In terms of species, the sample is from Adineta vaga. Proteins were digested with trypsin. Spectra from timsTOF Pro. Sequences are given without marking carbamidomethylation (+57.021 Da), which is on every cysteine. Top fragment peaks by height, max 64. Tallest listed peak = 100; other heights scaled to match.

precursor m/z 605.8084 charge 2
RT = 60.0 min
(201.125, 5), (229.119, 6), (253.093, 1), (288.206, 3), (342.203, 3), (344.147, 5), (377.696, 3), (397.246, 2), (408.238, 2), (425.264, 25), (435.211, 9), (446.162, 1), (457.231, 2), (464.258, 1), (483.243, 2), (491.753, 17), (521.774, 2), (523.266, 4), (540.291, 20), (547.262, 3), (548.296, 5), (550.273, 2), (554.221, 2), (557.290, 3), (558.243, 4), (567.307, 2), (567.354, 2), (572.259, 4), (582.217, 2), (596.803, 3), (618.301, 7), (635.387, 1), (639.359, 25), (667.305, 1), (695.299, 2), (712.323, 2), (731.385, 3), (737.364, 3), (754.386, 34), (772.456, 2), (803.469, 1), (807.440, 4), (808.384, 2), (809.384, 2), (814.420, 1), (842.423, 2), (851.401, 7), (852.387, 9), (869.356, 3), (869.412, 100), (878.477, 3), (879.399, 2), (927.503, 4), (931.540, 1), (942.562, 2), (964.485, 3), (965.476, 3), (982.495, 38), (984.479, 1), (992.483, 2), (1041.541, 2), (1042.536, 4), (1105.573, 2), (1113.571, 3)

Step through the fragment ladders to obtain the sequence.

Charge 2+ and m/z 605.8084 put the neutral mass of the precursor at 1209.602 Da.

Here is the y series, read from the C-terminus and starting from water plus a proton (19.018):
y2 288.206: +269.188 = maybe L/I + R; order not shown
y3 425.264: +137.058 = H
y4 540.291: +115.027 = D
y5 639.359: +99.068 = V
y6 754.386: +115.027 = D
y7 869.412: +115.026 = D
y8 982.495: +113.083 = L/I
From the last y ion to the whole peptide (MH+): 228.11 = maybe D + L/I, or E + V; order not shown

b series, read from the N-terminus, beginning at a proton (1.007):
b2 229.119: +228.112 = maybe D + L/I, or E + V, or M + P; order not shown
b3 342.203: +113.084 = L/I
b4 457.231: +115.028 = D
b5 572.259: +115.028 = D

What the steps support is {228.112}LDDVDH{269.188}; they leave the rest open. L stands for leucine or isoleucine, which have the same mass.

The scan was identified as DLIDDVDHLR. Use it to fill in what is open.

DL accounts for the 228.112 gap (calc. 228.111).
LR accounts for the 269.188 gap (calc. 269.185).
The peptide's calculated mass is 1209.599 Da.

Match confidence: very high, 99%
Assignments: 201.13: a2, 229.12: b2, 253.09: int DH, 288.21: y2, 342.20: b3, 344.15: int IDD, 377.70: y6^2, 408.24: y3-NH3, 425.26: y3, 435.21: y7^2, 457.23: b4, 483.24: y8-NH3^2, 491.75: y8^2, 523.27: y4-NH3, 540.29: y4, 548.30: y9^2, 572.26: b5, 596.80: precursor-H2O^2, 639.36: y5, 737.36: y6-NH3, 754.39: y6, 851.40: y7-H2O, 852.39: y7-NH3, 869.41: y7, 964.49: y8-H2O, 965.48: y8-NH3, 982.50: y8